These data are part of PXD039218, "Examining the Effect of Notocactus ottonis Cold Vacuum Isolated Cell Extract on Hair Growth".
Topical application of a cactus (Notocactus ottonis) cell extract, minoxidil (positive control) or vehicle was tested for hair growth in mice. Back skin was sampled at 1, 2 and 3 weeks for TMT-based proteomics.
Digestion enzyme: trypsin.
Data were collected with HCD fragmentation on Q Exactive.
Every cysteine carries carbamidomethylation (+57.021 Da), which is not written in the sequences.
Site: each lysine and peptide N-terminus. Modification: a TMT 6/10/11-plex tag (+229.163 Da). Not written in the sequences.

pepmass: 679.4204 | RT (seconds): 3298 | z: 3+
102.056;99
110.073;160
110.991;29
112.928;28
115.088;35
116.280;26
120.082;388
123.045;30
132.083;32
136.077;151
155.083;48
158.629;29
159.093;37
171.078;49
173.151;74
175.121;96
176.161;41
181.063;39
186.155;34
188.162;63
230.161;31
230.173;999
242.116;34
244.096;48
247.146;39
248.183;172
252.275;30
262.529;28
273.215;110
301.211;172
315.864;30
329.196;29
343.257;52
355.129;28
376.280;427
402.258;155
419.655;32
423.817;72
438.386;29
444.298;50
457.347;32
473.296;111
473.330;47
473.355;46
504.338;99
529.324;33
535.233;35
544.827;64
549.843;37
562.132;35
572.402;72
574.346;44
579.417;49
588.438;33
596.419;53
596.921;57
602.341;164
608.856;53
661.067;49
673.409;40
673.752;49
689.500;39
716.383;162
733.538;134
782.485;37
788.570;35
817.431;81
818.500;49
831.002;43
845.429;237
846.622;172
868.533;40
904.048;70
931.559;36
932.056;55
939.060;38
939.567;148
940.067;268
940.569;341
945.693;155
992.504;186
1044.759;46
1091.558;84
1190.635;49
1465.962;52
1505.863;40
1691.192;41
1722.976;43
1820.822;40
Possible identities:
- ATAENEFVVLKK - 99%
Modifications: only the fixed ones; Precursor mass error: +5.3 ppm; Intensity explained: 55%; Bonds covered: 11 of 11; Protein match: Keratin, type II cuticular Hb5 (Krt85, Q9Z2T6); Location: 219-230; Residues whose order the peaks leave open: none
Peak annotations:
- y1+, 376.28
- y2+, 733.54
- y3+, 846.62
- y3++, 423.82
- y4+, 945.69
- y4++, 473.36
- y5+, 1044.76
- y6++, 596.42
- y9++, 782.49
- y11++, 868.53
- b1+, 301.21
- b2+, 402.26
- b3+, 473.30
- b4+, 602.34
- b5+, 716.38
- b6+, 845.43
- b7+, 992.50
- b8+, 1091.56
- b9+, 1190.64
- b11++, 831.00
- a1+, 273.22
- a4+, 574.35
- a6+, 817.43
- prec-H2O+++, 673.41
- prec-NH3+++, 673.75
- immonium E, 102.06
- immonium F, 120.08
- whole tag, 230.17
- y6++ isotope, 596.92